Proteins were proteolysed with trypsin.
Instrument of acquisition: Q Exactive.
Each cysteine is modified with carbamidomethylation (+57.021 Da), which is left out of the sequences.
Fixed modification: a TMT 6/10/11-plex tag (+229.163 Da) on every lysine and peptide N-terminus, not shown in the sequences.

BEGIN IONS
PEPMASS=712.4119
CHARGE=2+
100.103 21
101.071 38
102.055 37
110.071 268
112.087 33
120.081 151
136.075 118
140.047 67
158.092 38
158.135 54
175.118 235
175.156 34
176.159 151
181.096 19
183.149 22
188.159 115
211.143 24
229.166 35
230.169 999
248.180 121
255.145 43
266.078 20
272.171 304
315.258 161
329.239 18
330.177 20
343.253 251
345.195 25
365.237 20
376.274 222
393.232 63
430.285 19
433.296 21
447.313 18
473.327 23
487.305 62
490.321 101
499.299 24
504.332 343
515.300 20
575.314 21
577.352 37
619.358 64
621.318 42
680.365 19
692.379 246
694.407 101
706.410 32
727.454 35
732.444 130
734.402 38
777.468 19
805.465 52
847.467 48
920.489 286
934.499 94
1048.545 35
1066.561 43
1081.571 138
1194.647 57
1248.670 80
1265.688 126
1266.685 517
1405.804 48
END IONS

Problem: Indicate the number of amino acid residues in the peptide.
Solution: The peptide has 8 residues.

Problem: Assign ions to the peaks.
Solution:
m/z 376.274: y1
m/z 504.332: y2
m/z 619.358: y3
m/z 732.444: y4
m/z 847.467: y5
m/z 934.499: y6
m/z 1081.571: y7
m/z 343.253: b1
m/z 490.321: b2
m/z 577.352: b3
m/z 692.379: b4
m/z 805.465: b5
m/z 920.489: b6
m/z 1048.545: b7
m/z 487.305: y2-NH3
m/z 315.258: a1
m/z 777.468: a5
m/z 101.071: immonium Q
m/z 120.081: immonium F
m/z 230.169: cleaved tag

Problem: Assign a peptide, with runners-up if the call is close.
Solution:
1) LFSDLDQK 0.99

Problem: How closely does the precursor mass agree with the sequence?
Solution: The theoretical value, m/z 712.4135, yields a relative error of -2.2 ppm.

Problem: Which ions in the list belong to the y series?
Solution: y1, y2, y3, y4, y5, y6 and y7.

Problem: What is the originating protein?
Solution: Geranylgeranyl transferase type-2 subunit alpha (NEMVEDRAFT_v1g214007, A7SL75), residues 3 to 10.